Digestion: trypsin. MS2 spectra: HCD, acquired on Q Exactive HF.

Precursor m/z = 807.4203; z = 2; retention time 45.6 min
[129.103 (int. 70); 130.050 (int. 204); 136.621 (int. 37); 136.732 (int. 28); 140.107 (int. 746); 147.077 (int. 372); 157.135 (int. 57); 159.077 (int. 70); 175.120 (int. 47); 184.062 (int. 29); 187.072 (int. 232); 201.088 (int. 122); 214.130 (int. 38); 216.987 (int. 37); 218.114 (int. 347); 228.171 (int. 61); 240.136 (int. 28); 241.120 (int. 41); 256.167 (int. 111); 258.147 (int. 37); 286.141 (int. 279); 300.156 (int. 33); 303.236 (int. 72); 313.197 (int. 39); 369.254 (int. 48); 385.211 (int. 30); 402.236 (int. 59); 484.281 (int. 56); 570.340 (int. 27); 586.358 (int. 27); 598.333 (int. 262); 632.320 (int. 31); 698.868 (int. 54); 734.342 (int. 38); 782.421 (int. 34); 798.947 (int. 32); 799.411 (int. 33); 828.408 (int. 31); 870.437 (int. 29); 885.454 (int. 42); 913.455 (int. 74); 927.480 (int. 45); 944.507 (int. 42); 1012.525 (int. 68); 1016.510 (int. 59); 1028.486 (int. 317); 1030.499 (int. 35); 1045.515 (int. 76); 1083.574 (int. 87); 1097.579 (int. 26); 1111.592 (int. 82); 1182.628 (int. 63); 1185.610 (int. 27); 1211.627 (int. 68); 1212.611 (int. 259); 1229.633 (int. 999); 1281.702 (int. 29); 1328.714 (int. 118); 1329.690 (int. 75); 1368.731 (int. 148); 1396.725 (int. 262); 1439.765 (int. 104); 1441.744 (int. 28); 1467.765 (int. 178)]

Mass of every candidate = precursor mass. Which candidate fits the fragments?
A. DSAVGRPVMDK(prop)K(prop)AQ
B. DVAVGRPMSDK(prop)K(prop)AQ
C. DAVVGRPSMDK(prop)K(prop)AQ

C
The counts of b and y ions that match are 11 for A, 16 for B and 18 for C.

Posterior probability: 0.90
Fragment ions: 130.050 -> y1-NH3 | 147.077 -> y1 | 159.077 -> a2 | 187.072 -> b2 | 201.088 -> y2-NH3 | 214.130 -> int(GR) | 218.114 -> y2 | 228.171 -> int(K(prop)A-CO) | 256.167 -> int(K(prop)A) | 258.147 -> a3 | 286.141 -> b3 | 300.156 -> int(DK(prop)) | 313.197 -> int(VGR) | 369.254 -> int(K(prop)K(prop)) | 385.211 -> b4 | 402.236 -> y3 | 484.281 -> int(DK(prop)K(prop)) | 570.340 -> a6 | 586.358 -> y4 | 598.333 -> b6 | 698.868 -> b12(2+) | 782.421 -> b8 | 913.455 -> b9 | 1016.510 -> y8 | 1028.486 -> b10 | 1211.627 -> y10-H2O | 1212.611 -> b11 | 1229.633 -> y10 | 1328.714 -> y11 | 1368.731 -> a12 | 1396.725 -> b12 | 1439.765 -> a13 | 1467.765 -> b13